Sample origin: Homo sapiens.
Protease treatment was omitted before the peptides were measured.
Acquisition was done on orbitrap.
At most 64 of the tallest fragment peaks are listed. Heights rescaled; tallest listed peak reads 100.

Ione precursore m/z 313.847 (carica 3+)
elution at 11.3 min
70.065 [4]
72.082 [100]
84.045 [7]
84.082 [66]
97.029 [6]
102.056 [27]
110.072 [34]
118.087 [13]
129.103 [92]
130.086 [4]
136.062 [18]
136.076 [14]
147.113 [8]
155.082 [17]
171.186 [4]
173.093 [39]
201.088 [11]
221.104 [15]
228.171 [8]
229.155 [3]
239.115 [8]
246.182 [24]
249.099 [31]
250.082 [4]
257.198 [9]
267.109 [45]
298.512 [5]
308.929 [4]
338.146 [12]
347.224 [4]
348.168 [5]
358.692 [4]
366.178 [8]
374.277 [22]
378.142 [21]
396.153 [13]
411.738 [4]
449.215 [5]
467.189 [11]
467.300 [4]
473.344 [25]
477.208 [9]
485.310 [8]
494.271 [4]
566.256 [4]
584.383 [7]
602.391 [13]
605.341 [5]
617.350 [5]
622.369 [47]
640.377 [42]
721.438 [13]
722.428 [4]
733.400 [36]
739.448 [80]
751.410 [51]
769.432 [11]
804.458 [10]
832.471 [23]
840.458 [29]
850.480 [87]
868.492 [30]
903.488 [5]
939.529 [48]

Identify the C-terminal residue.
Valine [V].

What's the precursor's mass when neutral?
Take the m/z, subtract 1.00728, multiply what remains by 3, and you get 938.519 Da.

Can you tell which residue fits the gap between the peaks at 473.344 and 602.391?
The peaks are 129.047 apart, matching glutamate (E) with residue mass 129.043.

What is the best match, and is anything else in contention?
AEHEVKKV (secure)

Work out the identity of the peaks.
immonium V at 72.082; immonium E-H2O at 84.045; immonium K-NH3 at 84.082; immonium E at 102.056; immonium H at 110.072; y1 at 118.087; a2 at 173.093; b2 at 201.088; y2-H2O at 228.171; y2-NH3 at 229.155; internal EH-CO at 239.115; y2 at 246.182; internal EH-H2O at 249.099; internal KK at 257.198; internal EH at 267.109; b3 at 338.146; internal HEV-H2O at 348.168; internal HEV at 366.178; y3 at 374.277; internal EHE-H2O at 378.142; internal EHE at 396.153; b4 at 467.189; y4 at 473.344; internal EVKK at 485.310; internal HEVK at 494.271; b5 at 566.256; y5-H2O at 584.383; y5 at 602.391; y6-H2O at 721.438; y6-NH3 at 722.428; y6 at 739.448; y7-H2O at 850.480; y7 at 868.492; precursor at 939.529

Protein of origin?
Apoptotic chromatin condensation inducer in the nucleus (ACIN1, Q9UKV3), residues 964 to 971.

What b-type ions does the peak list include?
b2, b3, b4 and b5.